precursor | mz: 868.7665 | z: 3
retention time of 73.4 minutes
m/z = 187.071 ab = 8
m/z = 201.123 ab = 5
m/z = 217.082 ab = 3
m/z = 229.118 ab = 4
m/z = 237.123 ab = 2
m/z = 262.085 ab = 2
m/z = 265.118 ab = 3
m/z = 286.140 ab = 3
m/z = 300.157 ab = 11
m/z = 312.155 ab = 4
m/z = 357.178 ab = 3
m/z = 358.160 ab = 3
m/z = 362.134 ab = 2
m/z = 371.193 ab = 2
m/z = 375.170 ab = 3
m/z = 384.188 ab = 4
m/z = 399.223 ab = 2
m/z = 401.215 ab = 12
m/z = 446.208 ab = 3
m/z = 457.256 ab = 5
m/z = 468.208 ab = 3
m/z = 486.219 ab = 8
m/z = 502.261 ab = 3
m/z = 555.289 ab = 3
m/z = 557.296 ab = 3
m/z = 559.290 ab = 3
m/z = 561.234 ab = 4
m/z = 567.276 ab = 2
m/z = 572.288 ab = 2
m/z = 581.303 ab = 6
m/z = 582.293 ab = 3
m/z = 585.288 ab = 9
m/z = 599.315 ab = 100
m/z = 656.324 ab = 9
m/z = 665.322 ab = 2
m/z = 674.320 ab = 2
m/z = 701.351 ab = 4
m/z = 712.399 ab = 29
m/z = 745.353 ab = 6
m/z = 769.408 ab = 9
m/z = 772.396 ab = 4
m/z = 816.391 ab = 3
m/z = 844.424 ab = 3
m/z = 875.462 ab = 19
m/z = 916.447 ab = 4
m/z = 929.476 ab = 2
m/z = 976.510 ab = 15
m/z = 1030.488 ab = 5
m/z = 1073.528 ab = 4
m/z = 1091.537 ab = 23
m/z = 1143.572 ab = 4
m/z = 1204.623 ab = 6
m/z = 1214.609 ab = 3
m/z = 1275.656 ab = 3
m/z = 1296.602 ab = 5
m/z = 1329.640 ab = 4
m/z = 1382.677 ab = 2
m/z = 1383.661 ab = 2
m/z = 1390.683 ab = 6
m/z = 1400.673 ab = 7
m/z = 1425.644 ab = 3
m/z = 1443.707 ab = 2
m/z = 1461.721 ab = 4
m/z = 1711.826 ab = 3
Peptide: GELGEVAIM[+15.9949]NLADALDTYIPTPER, 0.99
Mods: oxidation on M9
Monoisotopic mass: 2603.2789 Da
Share of listed intensity explained: 85%
From protein: Elongation factor Tu (tuf1, Q0K5Z9)
Organism: Cupriavidus necator
Residues whose order the peaks leave open: G1-E2, P22-R24
Explained peaks: y3 (401.22), y4 (502.26), y5 (599.32), y6 (712.40), y7 (875.46), y8 (976.51), y9 (1091.54), y10 (1204.62), y11 (1275.66), y12 (1390.68), y13 (1461.72), b2 (187.07), b3 (300.16), b4 (357.18), b5 (486.22), b6 (585.29), b7 (656.32), b8 (769.41), b9 (916.45), b10 (1030.49), b11 (1143.57), b12 (1214.61), b13 (1329.64), b14 (1400.67), y3-NH3 (384.19), y5-H2O (581.30), y5-NH3 (582.29), y9-H2O (1073.53), y13-H2O (1443.71), b5-H2O (468.21), b6-H2O (567.28), b17-H2O (1711.83), a6 (557.30), int EV-CO (201.12), int DT (217.08), int EV (229.12), int TY-CO (237.12), int M[+15.9949]N (262.09), int TY (265.12), int GEV (286.14), int LADA (371.19), int IM[+15.9949]N (375.17), int LGEV (399.22), int AIM[+15.9949]N (446.21)

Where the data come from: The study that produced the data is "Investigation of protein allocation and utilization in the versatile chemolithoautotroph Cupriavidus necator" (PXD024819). Taxonomy: Cupriavidus necator H16. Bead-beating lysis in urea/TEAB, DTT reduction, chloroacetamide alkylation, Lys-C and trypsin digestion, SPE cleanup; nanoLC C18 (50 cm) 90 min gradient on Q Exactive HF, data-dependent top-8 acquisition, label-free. Conditions of this sample: strain: H16 (DSM 428); genome: GCA_000009285.2; material: whole cells; setting: chemostat steady state; medium: minimal medium, ammonium limitation (fructose carbon source); dilution rate: 0.25 per hour. The proteins had been digested by trypsin. These are HCD spectra acquired on Q Exactive HF.